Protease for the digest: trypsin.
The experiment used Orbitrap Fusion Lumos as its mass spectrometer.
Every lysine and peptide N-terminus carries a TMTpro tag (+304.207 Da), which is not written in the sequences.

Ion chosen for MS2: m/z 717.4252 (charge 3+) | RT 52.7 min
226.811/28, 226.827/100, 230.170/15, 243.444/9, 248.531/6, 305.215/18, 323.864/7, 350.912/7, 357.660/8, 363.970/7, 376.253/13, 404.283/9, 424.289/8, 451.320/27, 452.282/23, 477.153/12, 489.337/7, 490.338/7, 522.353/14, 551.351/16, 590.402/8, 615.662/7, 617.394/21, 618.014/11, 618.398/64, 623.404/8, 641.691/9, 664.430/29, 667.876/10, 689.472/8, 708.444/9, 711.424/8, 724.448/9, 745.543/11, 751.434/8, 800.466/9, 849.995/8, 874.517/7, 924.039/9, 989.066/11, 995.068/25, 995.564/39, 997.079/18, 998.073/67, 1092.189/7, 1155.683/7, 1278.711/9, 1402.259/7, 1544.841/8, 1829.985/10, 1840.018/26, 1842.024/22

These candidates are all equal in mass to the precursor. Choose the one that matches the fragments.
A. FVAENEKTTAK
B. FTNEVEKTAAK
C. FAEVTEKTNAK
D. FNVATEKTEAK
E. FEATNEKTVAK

Best fit: A
Matched b and y ions stand at 9 for A, 4 for B, 5 for C, 4 for D and 4 for E.

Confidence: high
Interpreted peaks:
305.215 whole tag
424.289 a1
451.320 y1
452.282 b1
522.353 y2
551.351 b2
623.404 y3
711.424 parent-H2O+++
724.448 y4
751.434 b4
800.466 y9++
849.995 y10++